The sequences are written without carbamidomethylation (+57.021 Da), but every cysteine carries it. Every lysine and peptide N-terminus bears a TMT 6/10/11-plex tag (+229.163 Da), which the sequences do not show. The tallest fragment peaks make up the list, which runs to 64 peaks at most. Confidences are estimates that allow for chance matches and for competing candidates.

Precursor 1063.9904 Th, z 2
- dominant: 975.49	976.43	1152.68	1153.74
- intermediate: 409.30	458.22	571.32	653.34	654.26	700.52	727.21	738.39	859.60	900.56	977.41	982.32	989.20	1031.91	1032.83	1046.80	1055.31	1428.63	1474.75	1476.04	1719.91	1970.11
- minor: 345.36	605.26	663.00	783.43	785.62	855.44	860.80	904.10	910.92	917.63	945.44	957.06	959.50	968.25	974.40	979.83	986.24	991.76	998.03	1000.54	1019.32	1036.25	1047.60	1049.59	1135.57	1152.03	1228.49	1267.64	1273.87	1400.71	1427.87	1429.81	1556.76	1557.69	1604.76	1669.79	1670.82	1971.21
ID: DILECDPSLSDEDYAR (confident, 99%)
Elemental formula: C86[13C]4H140N21[15N]O35S
Precursor error: -0.7 ppm
Intensity explained: 40%
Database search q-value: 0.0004
Source protein: Lupus brain antigen (PAPYR_366, A0ABQ8UXD1)
Protein positions: 570-585
Species: Paratrimastix pyriformis
Assignments: [(1152.68, "y10"), (975.49, "b6"), (571.32, "b3"), (409.30, "y3"), (653.34, "y5"), (700.52, "b4"), (1474.75, "b11"), (458.22, "b2"), (345.36, "b1"), (1267.64, "y11"), (1135.57, "y10-NH3"), (1669.79, "y14"), (1557.69, "y13 isotope"), (855.44, "y7"), (1556.76, "y13"), (1670.82, "y14 isotope")]

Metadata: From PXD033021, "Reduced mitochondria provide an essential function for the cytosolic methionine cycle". The biological source of the sample is Paratrimastix pyriformis. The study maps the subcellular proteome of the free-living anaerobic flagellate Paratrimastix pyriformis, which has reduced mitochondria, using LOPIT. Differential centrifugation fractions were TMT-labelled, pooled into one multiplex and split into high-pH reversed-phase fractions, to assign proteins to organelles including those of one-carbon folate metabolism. Recorded for this sample: material: cells; tmt channels: differential centrifugation subcellular fractions (LOPIT). enzyme=trypsin. Note that the data were acquired on Orbitrap Fusion with CID fragmentation. MS2 resolution: low (0.5 m/z tolerance).